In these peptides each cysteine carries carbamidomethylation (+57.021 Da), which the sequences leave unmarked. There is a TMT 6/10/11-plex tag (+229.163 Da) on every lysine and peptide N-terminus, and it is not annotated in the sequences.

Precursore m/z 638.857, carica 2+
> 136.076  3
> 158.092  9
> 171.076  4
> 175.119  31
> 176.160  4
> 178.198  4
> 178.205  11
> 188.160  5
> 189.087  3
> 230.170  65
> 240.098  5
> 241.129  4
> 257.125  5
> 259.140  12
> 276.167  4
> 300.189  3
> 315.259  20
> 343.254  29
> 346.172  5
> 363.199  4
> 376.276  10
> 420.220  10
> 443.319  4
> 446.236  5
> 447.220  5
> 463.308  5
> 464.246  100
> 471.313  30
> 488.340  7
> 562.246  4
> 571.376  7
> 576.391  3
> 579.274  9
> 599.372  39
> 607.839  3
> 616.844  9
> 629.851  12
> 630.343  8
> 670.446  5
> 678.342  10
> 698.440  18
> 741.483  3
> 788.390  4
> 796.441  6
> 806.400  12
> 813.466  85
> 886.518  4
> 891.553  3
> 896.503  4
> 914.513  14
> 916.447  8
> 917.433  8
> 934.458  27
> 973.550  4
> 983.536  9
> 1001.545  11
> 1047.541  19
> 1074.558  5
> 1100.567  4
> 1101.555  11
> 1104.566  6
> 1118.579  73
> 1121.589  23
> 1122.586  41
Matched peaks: y1 +R = 175.119, y2 +T = 276.167, y3 +S = 363.199, y4 +T = 464.246, y5 +D = 579.274, y6 +V = 678.342, y7 +Q = 806.400, y8 +Q = 934.458, b1 +L = 343.254, b2 +Q = 471.313, b3 +Q = 599.372, b4 +V = 698.440, b5 +D = 813.466, b6 +T = 914.513, b7 +S = 1001.545, y1-NH3 = 158.092, y2-NH3 = 259.140, y3-NH3 = 346.172, y4-H2O = 446.236, y4-NH3 = 447.220, y5-NH3 = 562.246, y7-H2O = 788.390, y8-H2O = 916.447, y8-NH3 = 917.433, b5-NH3 = 796.441, b6-H2O = 896.503, b7-H2O = 983.536, a1 = 315.259, a2 = 443.319, a3 = 571.376, a4 = 670.446, a6 = 886.518, a7 = 973.550, precursor-H2O^2 = 629.851, precursor-NH3^2 = 630.343, internal TS-H2O = 171.076, internal TS = 189.087, internal QQ = 257.125, tag ion = 230.170
Leading candidate: LQQVDTSTR
Assignment confidence: almost certain
PTMs: only the fixed ones; Molecular formula: C50[13C]4H94N15[15N]O19; Calculated monoisotopic mass: 1275.6986 Da; Cleavages seen: 8 of 8; Protein match: Keratin, type II cytoskeletal 1 (KRT1, P04264); Position in protein: 215-223; Protein's organism: Homo sapiens; Precursor neutral mass: 1275.699 Da; Specificity: one end was not made by the enzyme

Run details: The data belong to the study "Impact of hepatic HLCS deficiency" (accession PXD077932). This sample is of Mus musculus origin. Conditions of this sample: run type: fraction series; material: liver; genotype: Hlcs floxed; time: 24 h fasted; tmt mix: eGFP-injected control and iCre-injected Hlcs liver knockout; fraction: 17. Enzyme: trypsin. Instrument: Orbitrap Fusion Lumos; fragmentation: HCD.